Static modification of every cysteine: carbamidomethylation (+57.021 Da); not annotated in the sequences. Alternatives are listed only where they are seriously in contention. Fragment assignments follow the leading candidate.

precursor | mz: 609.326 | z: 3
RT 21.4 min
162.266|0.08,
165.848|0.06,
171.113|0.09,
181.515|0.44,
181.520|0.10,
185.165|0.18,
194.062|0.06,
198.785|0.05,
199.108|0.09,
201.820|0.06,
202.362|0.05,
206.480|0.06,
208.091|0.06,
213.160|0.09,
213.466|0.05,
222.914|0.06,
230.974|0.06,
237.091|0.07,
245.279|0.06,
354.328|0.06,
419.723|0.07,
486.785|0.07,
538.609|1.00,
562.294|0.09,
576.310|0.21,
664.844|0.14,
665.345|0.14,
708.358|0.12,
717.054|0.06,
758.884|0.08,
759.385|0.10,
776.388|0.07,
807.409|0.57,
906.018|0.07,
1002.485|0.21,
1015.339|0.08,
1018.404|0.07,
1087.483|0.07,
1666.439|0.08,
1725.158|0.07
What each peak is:
| m/z | ion |
|---|---|
| 185.165 | a2 |
| 213.160 | b2 |
| 538.609 | y15+++ |
| 576.310 | y5 |
| 664.844 | y12++ |
| 665.345 | y12++ isotope |
| 708.358 | y13++ |
| 758.884 | y14++ |
| 759.385 | y14++ isotope |
| 776.388 | y7 |
| 807.409 | y15++ |
| 1002.485 | y9 |
Top candidate: LVPTSPKTPEEASVNTR [0.90]
Modified residues: none; Chemical formula: C78H132N22O28; Theoretical neutral mass: 1824.9581 Da; Bonds covered: 7 of 16; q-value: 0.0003; Taxon: Chlamydomonas reinhardtii; Precursor neutral mass: 1824.956 Da

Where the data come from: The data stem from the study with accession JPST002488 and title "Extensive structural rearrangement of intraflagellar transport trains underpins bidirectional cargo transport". Derived from Chlamydomonas reinhardtii. Sample conditions: strain: CC-4422 (dhc1b-3, mt+); genotype: dhc1b-3 temperature-sensitive dynein-2 heavy chain mutant; material: cilia; treatment: 34 °C for 10 hours, in situ DSSO cross-linking; medium: Tris-acetate-phosphate (TAP); extract: DSSO cross-linked peptides, size exclusion chromatography fraction; fraction: SEC C4. Enzyme: trypsin. Instrument of acquisition: Orbitrap Eclipse.